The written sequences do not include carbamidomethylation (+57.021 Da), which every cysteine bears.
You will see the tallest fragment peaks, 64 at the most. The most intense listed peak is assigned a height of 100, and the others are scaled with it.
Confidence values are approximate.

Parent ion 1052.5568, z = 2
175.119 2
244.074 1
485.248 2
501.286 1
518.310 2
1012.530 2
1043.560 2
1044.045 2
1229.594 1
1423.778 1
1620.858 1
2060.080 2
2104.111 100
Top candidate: VRNDMGLTNVEIMIPFVR
Confidence: 0.60
Alternatives: none found
Annotated peaks:
175.119: y1
485.248: b4
501.286: y4-NH3
518.310: y4
1043.560: prec-H2O^2
1044.045: prec-NH3^2
1229.594: b11
2104.111: prec

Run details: The sample material stems from Enterobacter cloacae. Sample conditions: strain: ATCC 23355; material: cell lysate; extract: streptavidin enrichment of click-labelled proteins. Peptides were generated by digestion with trypsin. The peptides were measured on Q Exactive Plus. The peak lists were processed by MaxQuant, which moves fragments of known charge to their 1+ m/z.